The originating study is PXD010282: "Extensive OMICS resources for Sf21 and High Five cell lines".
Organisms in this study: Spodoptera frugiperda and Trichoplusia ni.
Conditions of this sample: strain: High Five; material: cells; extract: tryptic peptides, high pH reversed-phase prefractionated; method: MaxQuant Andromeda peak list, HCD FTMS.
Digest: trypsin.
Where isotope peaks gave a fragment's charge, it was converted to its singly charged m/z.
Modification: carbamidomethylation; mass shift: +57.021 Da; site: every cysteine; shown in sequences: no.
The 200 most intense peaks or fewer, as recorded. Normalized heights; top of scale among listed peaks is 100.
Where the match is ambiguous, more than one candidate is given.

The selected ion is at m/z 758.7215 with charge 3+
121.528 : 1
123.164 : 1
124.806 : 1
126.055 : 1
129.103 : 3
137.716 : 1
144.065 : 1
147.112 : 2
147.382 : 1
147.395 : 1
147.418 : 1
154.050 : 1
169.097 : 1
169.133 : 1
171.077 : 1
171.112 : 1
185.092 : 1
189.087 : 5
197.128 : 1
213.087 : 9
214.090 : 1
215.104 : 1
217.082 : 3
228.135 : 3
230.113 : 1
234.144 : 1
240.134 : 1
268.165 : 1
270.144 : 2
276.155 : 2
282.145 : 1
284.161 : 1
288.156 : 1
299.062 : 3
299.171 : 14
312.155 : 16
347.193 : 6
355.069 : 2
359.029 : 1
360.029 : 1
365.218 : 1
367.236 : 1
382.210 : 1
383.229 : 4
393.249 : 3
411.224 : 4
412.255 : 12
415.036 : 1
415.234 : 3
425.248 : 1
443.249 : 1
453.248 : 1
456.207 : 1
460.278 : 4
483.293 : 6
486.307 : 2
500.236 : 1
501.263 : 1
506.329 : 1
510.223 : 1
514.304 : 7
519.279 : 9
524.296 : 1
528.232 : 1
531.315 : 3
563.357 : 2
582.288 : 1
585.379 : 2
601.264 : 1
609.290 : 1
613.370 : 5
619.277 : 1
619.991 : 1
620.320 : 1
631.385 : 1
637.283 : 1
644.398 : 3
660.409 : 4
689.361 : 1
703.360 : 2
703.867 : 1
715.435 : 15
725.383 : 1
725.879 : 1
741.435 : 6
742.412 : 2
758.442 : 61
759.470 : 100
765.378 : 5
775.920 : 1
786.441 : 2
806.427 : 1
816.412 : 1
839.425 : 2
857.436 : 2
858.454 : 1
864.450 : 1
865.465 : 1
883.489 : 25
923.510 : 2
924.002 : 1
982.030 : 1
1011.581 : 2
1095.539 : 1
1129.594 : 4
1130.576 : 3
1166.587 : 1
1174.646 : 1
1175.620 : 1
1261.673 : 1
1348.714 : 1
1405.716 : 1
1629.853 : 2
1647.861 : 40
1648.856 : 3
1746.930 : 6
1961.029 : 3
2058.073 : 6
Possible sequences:
#1 SEPDVVPTTSSYKPPAVPSTSK, probability 99%
Modified residues: none; Theoretical neutral mass: 2273.1427 Da; Organism: Trichoplusia ni; Order not shown by the fragments: S1-E2, P7-T8, P15-V17, P18-T20
Fragment ions: 129.10: y1-H2O, 147.11: y1, 189.09: a2, 217.08: b2, 234.14: y2, 268.17: int(PAV), 284.16: int(VPS), 312.16: int(PDV), 365.22: int(PPAV), 411.22: int(PDVV), 500.24: a5, 501.26: y5-H2O, 510.22: b5-H2O, 519.28: y5, 528.23: b5, 609.29: b6-H2O, 637.28: int(PTTSSY), 725.38: y14^2, 725.88: y14^2+i, 786.44: y8, 883.49: y9, 923.51: y18^2, 1011.58: y10, 1174.65: y11, 1261.67: y12, 1348.71: y13, 1629.85: y16-H2O, 1647.86: y16, 1648.86: y16+i, 1746.93: y17, 1961.03: y19, 2058.07: y20